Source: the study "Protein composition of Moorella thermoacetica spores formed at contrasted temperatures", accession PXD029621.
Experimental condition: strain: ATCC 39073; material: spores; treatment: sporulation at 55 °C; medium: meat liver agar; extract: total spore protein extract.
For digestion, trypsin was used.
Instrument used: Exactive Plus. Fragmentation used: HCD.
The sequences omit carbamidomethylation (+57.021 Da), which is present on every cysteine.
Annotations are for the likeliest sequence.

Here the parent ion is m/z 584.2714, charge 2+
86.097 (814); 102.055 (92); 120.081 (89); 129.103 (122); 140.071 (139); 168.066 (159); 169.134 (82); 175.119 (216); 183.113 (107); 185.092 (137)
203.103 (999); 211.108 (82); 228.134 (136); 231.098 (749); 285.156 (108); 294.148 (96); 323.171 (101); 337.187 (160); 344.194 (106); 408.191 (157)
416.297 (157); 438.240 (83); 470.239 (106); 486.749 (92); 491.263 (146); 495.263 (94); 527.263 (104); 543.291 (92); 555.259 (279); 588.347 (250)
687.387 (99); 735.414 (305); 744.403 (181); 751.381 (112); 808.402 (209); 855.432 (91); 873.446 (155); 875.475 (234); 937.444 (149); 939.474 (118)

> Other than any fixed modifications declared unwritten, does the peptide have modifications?
Yes, the peptide bears oxidation on M9.

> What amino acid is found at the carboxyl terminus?
The residue is lysine (K).

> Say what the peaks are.
294.148 is y2 +M[Oxidation]K; 408.191 is y3 +N; 555.259 is y4 +F; 751.381 is y6 +PV; 808.402 is y7 +G; 937.444 is y8 +E; 231.098 is b2 +TE; 129.103 is y1-H2O; 344.194 is y3-CH4SO; 491.263 is y4-CH4SO; 687.387 is y6-CH4SO; 744.403 is y7-CH4SO; 873.446 is y8-CH4SO; 203.103 is a2; 102.055 is imm(E); 120.081 is imm(F)

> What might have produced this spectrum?
TEEGPVFNM[Oxidation]K
Est. probability: 0.99
Close rivals: none
Probably co-isolated: INGM[Oxidation]FGDIKR (2+), giving 175.119 is y1; 228.134 is b2; 285.156 is b3; 416.297 is y3; 588.347 is y5; 735.414 is y6; 939.474 is y8